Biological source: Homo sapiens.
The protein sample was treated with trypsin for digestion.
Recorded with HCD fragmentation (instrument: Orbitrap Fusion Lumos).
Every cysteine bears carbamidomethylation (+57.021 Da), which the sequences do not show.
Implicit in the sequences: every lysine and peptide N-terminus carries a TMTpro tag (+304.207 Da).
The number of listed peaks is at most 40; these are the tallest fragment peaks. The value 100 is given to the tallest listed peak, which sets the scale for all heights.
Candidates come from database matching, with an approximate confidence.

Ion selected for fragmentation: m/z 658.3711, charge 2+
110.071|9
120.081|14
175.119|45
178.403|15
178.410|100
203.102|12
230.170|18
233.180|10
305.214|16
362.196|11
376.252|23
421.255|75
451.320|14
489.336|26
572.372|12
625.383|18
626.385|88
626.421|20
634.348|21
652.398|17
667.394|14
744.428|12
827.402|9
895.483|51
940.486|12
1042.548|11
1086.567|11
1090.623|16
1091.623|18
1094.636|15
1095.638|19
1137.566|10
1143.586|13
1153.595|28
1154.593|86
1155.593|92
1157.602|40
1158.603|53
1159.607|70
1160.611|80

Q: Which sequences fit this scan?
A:
* ALYQDFVR 99%

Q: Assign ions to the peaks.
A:
120.081  imm. F
175.119  y1
305.214  cleaved tag
376.252  b1
421.255  y3
489.336  b2
652.398  b3
827.402  y6
895.483  b5
940.486  y7
1042.548  b6

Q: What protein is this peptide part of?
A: Gamma-enolase (ENO2, P09104), residues 278 to 285.